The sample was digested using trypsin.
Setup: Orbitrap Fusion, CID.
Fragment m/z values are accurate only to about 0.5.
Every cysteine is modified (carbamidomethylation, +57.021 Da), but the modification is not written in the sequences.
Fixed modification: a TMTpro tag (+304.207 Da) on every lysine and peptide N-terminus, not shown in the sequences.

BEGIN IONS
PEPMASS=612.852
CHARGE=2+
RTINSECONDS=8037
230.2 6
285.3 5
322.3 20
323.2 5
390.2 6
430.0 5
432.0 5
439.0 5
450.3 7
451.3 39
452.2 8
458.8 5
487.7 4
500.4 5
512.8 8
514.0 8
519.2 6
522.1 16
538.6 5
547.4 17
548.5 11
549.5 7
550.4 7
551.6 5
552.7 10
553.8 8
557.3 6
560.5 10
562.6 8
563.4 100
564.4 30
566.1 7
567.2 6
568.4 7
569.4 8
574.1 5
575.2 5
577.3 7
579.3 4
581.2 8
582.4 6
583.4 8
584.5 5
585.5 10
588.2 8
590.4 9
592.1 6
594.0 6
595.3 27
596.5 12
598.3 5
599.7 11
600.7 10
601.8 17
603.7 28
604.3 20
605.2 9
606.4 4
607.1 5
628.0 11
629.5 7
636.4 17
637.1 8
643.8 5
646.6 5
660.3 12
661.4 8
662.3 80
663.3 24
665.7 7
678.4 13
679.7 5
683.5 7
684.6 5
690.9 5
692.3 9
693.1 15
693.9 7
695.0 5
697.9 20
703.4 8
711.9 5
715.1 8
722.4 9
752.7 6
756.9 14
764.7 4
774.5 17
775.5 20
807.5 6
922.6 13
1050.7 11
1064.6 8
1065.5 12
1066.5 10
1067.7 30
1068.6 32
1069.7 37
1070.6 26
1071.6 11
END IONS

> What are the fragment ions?
y4: 563.4
b3: 662.3
y4 M+1: 564.4
b3 M+1: 663.3
b4: 775.5
b2: 547.4
y5: 678.4
b5: 922.6
y5-H2O: 660.3
b6: 1050.7
y3: 450.3
a1: 390.2
y6: 807.5
y2-H2O: 285.3

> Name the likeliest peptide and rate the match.
1. LEDLFQR (confidence 0.98)

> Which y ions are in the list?
y3, y4, y5 and y6.

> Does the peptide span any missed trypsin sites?
None.

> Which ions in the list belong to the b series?
b2, b3, b4, b5 and b6.

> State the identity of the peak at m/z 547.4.
The ion at m/z 547.4 is b2, corresponding to the first 2 residues (LE), charge 1+.